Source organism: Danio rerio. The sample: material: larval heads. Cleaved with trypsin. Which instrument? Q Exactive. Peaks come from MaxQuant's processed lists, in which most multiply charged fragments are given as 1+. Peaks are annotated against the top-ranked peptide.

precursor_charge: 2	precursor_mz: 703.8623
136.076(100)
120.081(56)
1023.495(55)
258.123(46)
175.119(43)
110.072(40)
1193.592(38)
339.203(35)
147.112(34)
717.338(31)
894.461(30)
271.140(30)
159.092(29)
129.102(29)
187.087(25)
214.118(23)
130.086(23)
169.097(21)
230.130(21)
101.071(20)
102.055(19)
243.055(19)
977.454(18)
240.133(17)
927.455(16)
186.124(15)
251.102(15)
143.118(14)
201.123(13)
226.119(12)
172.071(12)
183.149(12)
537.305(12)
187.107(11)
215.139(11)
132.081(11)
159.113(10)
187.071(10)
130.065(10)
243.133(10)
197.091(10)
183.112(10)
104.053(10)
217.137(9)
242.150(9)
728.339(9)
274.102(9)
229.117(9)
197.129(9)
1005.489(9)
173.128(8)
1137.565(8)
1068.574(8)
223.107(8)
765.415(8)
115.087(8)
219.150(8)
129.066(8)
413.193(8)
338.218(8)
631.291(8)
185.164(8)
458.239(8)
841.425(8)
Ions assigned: 102.055: imm(E); 129.102: y1-H2O; 130.086: y1-NH3; 136.076: imm(Y); 147.112: y1; 186.124: a2; 197.091: b2-NH3; 214.118: b2; 271.140: b3; 537.305: y4; 765.415: y6; 894.461: y7; 1005.489: y8-H2O; 1023.495: y8; 1193.592: y10
Best hit: VNGLEEEVNYLK
ID confidence: 99%
Mods: none | Formula: C62H99N15O22 | Calculated mass: 1405.7089 Da | Mass error: +0.8 ppm | Intensity explained: 36% | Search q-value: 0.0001 | From protein: Tenascin N (tnn, F1QSR3) | Position in protein: 105-116 | Neutral mass: 1405.710 Da | Residues the ladder does not order: V1-N2, E7-V8, N9-L11